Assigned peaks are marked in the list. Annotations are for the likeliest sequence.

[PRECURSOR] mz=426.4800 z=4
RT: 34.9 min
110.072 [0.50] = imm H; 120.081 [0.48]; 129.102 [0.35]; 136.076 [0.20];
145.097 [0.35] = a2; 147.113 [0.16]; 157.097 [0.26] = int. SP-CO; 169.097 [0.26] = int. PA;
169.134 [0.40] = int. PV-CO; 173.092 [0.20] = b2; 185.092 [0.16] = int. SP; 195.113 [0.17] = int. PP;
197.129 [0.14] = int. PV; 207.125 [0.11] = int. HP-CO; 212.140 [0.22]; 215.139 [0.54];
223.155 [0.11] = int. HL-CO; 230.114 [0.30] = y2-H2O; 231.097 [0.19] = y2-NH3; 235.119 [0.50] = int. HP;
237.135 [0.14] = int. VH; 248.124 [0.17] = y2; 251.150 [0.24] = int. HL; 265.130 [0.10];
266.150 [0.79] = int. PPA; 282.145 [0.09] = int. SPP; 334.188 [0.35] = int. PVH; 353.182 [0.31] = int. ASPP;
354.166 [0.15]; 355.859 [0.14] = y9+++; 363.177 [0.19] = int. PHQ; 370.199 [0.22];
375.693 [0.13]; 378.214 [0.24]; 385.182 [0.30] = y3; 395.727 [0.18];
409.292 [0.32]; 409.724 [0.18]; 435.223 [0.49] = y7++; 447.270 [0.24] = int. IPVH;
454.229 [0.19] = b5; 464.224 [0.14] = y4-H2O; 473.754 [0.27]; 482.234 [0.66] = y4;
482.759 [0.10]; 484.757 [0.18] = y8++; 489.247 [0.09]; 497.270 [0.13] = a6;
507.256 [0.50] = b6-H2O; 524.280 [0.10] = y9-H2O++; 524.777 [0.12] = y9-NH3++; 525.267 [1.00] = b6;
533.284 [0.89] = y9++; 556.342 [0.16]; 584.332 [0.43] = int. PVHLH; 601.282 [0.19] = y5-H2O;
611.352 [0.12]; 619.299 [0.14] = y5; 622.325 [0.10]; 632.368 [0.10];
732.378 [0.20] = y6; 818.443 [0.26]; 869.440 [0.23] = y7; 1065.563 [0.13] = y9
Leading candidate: TASPPAIPVHLHPHQT, 0.99
Modified residues: none
Molecular formula: C77H119N23O21
Calculated monoisotopic mass: 1701.8951 Da
Precursor mass error: -2.5 ppm
Intensity explained: 73%
Backbone bonds with an ion: 11 of 15
Taxon: Homo sapiens
Precursor neutral mass: 1701.891 Da

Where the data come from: In terms of species, the sample is from Homo sapiens. Fragmentation: HCD.